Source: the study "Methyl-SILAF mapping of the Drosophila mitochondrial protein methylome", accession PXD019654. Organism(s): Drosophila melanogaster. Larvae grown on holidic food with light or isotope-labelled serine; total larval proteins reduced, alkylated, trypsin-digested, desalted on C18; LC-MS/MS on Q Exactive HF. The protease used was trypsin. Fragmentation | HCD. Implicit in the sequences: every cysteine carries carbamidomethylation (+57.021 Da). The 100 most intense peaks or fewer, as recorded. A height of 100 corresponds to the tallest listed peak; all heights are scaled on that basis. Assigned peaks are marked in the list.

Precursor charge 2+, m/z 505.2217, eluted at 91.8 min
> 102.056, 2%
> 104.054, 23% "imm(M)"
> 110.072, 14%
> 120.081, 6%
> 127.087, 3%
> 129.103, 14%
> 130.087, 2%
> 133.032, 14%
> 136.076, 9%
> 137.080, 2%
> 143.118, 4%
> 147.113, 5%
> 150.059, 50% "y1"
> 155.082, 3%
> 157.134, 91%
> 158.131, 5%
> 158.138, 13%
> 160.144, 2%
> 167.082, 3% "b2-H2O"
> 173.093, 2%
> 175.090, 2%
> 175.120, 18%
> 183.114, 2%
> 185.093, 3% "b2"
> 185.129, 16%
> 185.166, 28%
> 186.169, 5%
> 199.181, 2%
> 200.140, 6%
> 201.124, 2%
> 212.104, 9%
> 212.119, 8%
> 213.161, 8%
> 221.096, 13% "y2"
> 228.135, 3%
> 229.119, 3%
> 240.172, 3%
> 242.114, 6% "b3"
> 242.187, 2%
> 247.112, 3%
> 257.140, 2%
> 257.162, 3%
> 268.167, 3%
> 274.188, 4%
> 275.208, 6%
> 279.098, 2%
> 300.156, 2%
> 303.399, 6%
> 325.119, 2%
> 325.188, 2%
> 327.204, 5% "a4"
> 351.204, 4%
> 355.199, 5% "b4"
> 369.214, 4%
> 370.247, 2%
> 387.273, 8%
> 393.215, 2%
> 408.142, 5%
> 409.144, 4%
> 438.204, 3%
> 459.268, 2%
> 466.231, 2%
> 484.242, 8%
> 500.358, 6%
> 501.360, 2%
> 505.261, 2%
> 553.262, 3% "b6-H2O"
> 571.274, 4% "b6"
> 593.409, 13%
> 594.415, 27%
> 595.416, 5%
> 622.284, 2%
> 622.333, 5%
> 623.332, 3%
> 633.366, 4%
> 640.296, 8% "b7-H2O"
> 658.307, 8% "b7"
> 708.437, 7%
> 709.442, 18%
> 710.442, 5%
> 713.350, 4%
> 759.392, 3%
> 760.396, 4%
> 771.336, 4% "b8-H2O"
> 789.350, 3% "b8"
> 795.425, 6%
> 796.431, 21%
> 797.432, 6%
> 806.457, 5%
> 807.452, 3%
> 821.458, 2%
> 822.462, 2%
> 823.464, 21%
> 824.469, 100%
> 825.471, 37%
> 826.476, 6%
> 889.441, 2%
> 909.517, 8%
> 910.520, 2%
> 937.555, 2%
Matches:
- SPGITDSMAM, near certain, 99%
PTMs: none | Chemical formula: C40H68N10O16S2 | Calculated monoisotopic mass: 1008.4256 Da | Error: +3.2 ppm | Matched intensity: 16% | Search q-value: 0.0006 | Termini: one end was not made by the enzyme | Stretches of unproven order: S1-P2, T5-D6